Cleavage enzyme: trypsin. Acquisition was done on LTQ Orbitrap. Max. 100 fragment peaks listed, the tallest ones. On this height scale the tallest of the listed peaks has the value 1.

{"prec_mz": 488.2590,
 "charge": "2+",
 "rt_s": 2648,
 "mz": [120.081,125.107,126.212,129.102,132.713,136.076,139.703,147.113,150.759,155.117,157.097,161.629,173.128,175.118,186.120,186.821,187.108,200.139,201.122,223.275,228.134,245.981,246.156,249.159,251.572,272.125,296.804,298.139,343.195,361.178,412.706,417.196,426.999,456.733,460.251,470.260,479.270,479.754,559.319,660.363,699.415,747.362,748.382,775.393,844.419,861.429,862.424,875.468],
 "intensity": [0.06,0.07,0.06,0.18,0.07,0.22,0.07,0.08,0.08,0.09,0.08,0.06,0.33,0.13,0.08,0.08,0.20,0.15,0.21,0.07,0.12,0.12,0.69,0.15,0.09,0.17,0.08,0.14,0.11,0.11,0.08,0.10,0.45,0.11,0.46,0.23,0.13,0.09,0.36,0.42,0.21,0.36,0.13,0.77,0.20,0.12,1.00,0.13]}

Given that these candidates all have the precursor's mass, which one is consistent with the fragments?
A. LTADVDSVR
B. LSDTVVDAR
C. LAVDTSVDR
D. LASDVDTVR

B (LSDTVVDAR). Matched b and y ions stand at 2 for A, 10 for B, 2 for C and 2 for D.

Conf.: firm
Ion assignments: y8 at 862.42, y7 at 775.39, y2 at 246.16, y4 at 460.25, y6 at 660.36, y5 at 559.32, a2 at 173.13, b2 at 201.12, y8-H2O at 844.42, b3-H2O at 298.14, y1 at 175.12, y3 at 361.18, b4 at 417.20